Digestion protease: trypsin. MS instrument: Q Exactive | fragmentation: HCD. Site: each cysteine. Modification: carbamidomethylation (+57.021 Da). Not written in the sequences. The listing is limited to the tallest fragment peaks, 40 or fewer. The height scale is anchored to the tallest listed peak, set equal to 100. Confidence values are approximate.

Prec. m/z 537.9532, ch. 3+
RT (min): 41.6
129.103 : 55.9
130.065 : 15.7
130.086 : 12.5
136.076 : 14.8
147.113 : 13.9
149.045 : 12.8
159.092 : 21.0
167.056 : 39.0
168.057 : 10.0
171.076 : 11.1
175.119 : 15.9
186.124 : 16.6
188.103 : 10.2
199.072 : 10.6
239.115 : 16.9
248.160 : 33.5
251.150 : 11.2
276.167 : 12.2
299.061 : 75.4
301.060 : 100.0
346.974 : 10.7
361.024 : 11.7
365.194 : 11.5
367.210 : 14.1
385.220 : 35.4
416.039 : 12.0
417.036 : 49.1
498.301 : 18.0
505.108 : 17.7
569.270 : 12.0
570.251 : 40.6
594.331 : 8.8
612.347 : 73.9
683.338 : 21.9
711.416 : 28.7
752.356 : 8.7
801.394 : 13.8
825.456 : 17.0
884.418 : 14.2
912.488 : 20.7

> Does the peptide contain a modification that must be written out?
No reportable modification.

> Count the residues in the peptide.
Residue count: 15.

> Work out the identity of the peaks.
y1 +K = 147.113; y2 +T = 248.160; y3 +H = 385.220; y4 +L = 498.301; y5 +N = 612.347; y6 +V = 711.416; y7 +N = 825.456; y8 +S = 912.488; y1-H2O = 129.103; y1-NH3 = 130.086; y3-H2O = 367.210; y5-H2O = 594.331; b2-NH3 = 199.072; b6-H2O = 569.270; b6-NH3 = 570.251; b7-NH3 = 683.338; b9-NH3 = 884.418; a2 = 188.103; internal-GK = 186.124; internal-HT = 239.115; internal-LH = 251.150; internal-NLH = 365.194

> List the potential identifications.
QSGKGELSNVNLHTK, probability 99%

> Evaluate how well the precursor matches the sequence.
The calculated m/z is 537.9532, so the error is +0.1 ppm.

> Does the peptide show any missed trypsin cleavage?
Cleavage was missed after K4, for a total of 1.

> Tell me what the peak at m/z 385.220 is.
m/z 385.220 is assigned as y3, that is, the last 3 residues (HTK), charge 1+.

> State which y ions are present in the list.
y1, y2, y3, y4, y5, y6, y7 and y8.